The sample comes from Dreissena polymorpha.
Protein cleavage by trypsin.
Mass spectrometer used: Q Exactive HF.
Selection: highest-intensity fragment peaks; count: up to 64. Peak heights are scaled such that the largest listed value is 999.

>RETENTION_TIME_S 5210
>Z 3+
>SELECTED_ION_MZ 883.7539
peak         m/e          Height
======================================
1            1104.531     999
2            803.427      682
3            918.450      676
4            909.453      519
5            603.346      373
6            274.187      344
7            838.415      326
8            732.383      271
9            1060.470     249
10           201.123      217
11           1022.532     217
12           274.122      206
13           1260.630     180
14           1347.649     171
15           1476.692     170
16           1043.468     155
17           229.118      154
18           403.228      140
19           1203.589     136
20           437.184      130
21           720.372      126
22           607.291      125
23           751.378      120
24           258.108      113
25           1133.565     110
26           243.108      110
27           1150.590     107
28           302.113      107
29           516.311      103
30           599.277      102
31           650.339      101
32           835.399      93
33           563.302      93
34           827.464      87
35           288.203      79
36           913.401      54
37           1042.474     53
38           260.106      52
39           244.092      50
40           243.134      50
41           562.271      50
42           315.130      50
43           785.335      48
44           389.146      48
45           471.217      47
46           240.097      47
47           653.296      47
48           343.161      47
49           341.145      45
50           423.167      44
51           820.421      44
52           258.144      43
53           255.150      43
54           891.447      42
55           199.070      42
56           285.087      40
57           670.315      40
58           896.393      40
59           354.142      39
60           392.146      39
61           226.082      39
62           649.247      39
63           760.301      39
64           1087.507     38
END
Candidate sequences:
#1 DLNQQADQFIESGVWDAESIEVR: 99%
Modifications: none | Theoretical neutral mass: 2648.2354 Da | Intensity explained: 62% | Cleavages seen: 20 of 22
What each peak is: 201.123 (a2+), 229.118 (b2+), 243.108 (internal NQ), 243.134 (internal IE), 244.092 (internal DQ), 274.187 (y2+), 302.113 (internal WD), 315.130 (internal QAD), 343.161 (b3+), 403.228 (y3+), 471.217 (b4+), 516.311 (y4+), 599.277 (b5+), 603.346 (y5+), 653.296 (b6-NH3+), 670.315 (b6+), 732.383 (y6+), 785.335 (b7+), 803.427 (y7+), 913.401 (b8+), 918.450 (y8+), 1060.470 (b9+), 1087.507 (y9-NH3+), 1104.531 (y9+), 1203.589 (y10+), 1260.630 (y11+), 1347.649 (y12+), 1476.692 (y13+)
Probable co-eluting peptide: LC[Carbamidomethyl]YVALDFEQEMQIASTSSSLEK (3+, m/z 883.75): 274.122 (b2+), 437.184 (b3+), 563.302 (y5+), 607.291 (b5+), 650.339 (y6+), 720.372 (b6+), 751.378 (y7+), 835.399 (b7+), 838.415 (y8+), 909.453 (y9+), 1022.532 (y10+), 1150.590 (y11+)